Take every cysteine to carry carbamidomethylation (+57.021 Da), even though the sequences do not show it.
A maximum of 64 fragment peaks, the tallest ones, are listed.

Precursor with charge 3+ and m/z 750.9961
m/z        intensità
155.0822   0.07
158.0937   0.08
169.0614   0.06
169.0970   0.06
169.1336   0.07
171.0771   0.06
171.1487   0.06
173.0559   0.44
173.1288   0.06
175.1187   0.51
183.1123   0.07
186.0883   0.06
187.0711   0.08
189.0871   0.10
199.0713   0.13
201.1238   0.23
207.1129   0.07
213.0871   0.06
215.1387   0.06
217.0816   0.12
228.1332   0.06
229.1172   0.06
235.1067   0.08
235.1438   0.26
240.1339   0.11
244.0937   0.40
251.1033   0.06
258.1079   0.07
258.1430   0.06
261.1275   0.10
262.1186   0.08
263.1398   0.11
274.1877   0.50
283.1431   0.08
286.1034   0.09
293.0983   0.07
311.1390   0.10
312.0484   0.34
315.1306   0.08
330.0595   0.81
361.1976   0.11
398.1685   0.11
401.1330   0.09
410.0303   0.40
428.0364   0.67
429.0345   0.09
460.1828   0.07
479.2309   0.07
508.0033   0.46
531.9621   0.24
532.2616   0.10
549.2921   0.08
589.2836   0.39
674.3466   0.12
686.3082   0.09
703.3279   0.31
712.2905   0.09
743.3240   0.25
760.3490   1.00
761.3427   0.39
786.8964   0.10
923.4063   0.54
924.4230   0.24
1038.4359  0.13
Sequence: DGAASFYVVDTSDYGNGGNWR (confident, 99%)
Modifications: none
Chemical formula: C98H135N27O35
Calculated monoisotopic mass: 2249.9614 Da
Mass error: +2.3 ppm
Bonds covered: 12 of 20
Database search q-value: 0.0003
Measured neutral mass: 2249.966 Da
Order not shown by the fragments: D1-G2, S5-Y7, V8-S12, G18-N19
Fragment annotation: y7 (760.3490) | y8 (923.4063) | y1 (175.1187) | b2 (173.0559) | b3 (244.0937) | y14-18(2+) (761.3427) | y5 (589.2836) | y6 (703.3279) | int. YV-28 (235.1438) | y7-17 (743.3240) | y9 (1038.4359) | int. DT-18 (199.0713) | int. DT (217.0816) | int. YV (263.1398) | y2 (361.1976) | int. SFY (398.1685) | int. FY (311.1390) | int. TS (189.0871) | y4 (532.2616) | b7 (712.2905) | y6-17 (686.3082) | b4 (315.1306) | int. FY-28 (283.1431) | int. SF (235.1067) | y1-17 (158.0937) | int. SF-28 (207.1129) | int. TS-18 (171.0771)

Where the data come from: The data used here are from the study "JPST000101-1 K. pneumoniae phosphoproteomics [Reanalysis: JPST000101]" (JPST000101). The sample material stems from Klebsiella pneumoniae. Recorded for this sample: extract: phosphopeptide enrichment. Cleavage enzyme: trypsin. Source instrument: TripleTOF 5600.